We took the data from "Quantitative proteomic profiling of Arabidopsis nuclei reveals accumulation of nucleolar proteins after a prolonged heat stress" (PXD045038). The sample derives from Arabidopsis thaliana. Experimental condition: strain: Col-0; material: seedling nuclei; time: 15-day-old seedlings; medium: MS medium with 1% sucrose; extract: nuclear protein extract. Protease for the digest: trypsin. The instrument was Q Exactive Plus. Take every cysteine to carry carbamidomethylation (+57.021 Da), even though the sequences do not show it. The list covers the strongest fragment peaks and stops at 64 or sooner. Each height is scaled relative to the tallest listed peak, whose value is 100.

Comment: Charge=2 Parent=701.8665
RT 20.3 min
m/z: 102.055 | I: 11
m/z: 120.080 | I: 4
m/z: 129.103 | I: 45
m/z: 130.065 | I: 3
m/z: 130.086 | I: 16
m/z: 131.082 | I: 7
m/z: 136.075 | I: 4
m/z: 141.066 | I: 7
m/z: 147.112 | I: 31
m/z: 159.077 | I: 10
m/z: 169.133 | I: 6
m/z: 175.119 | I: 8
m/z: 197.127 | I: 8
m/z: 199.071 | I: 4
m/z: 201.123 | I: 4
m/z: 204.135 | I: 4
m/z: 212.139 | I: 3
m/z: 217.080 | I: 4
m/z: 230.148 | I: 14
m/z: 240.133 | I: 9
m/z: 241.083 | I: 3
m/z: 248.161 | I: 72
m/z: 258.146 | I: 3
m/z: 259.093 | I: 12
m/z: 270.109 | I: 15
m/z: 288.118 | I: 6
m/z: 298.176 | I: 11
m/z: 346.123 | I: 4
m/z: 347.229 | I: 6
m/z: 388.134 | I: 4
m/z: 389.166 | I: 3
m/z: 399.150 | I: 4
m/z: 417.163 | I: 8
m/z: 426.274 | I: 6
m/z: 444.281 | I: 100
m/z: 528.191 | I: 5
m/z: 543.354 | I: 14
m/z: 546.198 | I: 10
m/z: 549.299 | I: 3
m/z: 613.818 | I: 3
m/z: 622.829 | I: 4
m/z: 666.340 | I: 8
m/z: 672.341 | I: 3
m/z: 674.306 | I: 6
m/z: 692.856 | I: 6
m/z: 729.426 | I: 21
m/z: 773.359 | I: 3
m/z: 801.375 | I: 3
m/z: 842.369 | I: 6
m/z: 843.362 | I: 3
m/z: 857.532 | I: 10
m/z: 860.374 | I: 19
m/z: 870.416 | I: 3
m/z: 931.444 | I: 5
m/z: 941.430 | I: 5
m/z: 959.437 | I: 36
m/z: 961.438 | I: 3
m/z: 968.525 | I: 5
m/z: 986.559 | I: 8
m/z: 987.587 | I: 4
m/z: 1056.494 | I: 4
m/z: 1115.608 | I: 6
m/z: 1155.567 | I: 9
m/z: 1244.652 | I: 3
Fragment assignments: y1 (147.112); y2 (248.161); y3 (347.229); y4 (444.281); y5 (543.354); y6 (729.426); y7 (857.532); y8 (986.559); y9 (1115.608); y10 (1244.652); y10++ (622.829); y11++ (666.340); b2 (159.077); b3 (288.118); b4 (417.163); b5 (546.198); b6 (674.306); b7 (860.374); b8 (959.437); b9 (1056.494); b10 (1155.567); y1-H2O (129.103); y1-NH3 (130.086); y2-H2O (230.148); y4-H2O (426.274); y9-H2O++ (549.299); y10-H2O++ (613.818); b2-H2O (141.066); b3-H2O (270.109); b4-H2O (399.150); b5-H2O (528.191); b7-H2O (842.369); b7-NH3 (843.362); b8-H2O (941.430); a2 (131.082); a4 (389.166); a8 (931.444); p-H2O++ (692.856); int VP-CO (169.133); int VP (197.127); int SE-H2O (199.071); int VT (201.123); int SE (217.080); int EK-H2O (240.133); int EE-H2O (241.083); int EK (258.146); int EE (259.093); int PVT (298.176); int SEE (346.123); int EEE (388.134); Imm-E (102.055)
Best match: ASEEEKWVPVTK (99%)
Chemical formula: C63H99N15O21 | Precursor mass error: +3.2 ppm | Bond coverage: 11 of 11 | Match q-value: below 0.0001 | Observed mass: 1401.718 Da